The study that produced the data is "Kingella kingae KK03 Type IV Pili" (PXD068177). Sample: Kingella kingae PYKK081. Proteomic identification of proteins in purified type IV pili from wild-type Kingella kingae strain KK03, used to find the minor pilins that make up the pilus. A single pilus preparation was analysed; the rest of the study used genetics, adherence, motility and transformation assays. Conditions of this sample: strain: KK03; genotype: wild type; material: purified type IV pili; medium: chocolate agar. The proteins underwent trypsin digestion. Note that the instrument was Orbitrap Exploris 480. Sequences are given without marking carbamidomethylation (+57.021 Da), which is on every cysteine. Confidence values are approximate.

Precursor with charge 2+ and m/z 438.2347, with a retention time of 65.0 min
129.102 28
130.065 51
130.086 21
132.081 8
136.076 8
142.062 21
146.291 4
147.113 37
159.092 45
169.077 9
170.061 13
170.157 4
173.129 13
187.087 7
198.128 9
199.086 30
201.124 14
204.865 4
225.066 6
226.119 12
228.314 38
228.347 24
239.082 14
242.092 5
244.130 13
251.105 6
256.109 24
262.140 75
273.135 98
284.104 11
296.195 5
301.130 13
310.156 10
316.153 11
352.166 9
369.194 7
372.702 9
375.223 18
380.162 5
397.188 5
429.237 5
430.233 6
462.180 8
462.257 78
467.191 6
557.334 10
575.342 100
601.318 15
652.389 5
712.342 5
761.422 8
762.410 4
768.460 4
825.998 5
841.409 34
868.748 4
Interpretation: NWLSIDK (99%)
Elemental formula: C40H62N10O12
Mass error: -0.0 ppm
Explained intensity: 59%
Bonds covered: 6 of 6
Neutral mass: 874.455 Da
Residues the ladder does not order: none
Annotated peaks:
147.11,y1 +K
262.14,y2 +D
375.22,y3 +I
462.26,y4 +S
575.34,y5 +L
761.42,y6 +W
301.13,b2 +NW
129.10,y1-H2O
130.09,y1-NH3
244.13,y2-H2O
557.33,y5-H2O
372.70,y6-NH3²⁺
284.10,b2-NH3
397.19,b3-NH3
273.14,a2
173.13,int. LS-CO
201.12,int. LS
316.15,int. SID
429.24,int. LSID
159.09,imm. W